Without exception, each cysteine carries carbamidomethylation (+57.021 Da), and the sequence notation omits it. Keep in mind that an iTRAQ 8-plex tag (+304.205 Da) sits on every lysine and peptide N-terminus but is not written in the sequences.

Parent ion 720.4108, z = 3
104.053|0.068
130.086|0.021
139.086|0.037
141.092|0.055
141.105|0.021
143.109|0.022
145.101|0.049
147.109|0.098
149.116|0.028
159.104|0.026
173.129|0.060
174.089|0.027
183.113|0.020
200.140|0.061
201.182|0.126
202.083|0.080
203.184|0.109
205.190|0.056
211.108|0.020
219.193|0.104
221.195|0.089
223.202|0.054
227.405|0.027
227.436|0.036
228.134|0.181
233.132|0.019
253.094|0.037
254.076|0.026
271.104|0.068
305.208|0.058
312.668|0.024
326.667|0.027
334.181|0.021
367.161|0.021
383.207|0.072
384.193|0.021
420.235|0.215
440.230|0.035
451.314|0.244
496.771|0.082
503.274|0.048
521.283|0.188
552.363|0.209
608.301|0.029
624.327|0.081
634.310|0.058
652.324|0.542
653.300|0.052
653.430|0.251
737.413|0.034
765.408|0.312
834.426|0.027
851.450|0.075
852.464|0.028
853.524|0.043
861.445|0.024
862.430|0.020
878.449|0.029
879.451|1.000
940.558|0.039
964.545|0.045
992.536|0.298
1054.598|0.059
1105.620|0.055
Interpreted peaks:
  451.31 y1
  552.36 y2
  853.52 y5
  940.56 y6
  1054.60 y7
  420.24 b1
  521.28 b2
  652.32 b3
  765.41 b4
  879.45 b5
  992.54 b6
  1105.62 b7
  503.27 b2-18
  634.31 b3-18
  861.45 b5-18
  862.43 b5-17
  624.33 a3
  737.41 a4
  851.45 a5
  200.14 internal-LN-28
  202.08 internal-NS
  228.13 internal-LN
  104.05 imm M
Candidate: DTMLNIINSSITTK (confidence 0.99)
Mods: only the fixed ones
Molecular formula: C79[13C]14H163N23[15N]2O30S
Calculated monoisotopic mass: 2158.2129 Da
Precursor mass error: -1.1 ppm
Backbone bonds with an ion: 11 of 13
Precursor neutral mass: 2158.211 Da
Residues the ladder does not order: S10-T12

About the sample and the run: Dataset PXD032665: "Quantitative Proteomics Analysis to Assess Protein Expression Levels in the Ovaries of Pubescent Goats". Source species: Capra hircus. The sample: strain: Anhui white goat; material: ovary; itraq mix: prepubertal and pubertal ovaries. Enzyme: trypsin. Data acquired on Q Exactive HF.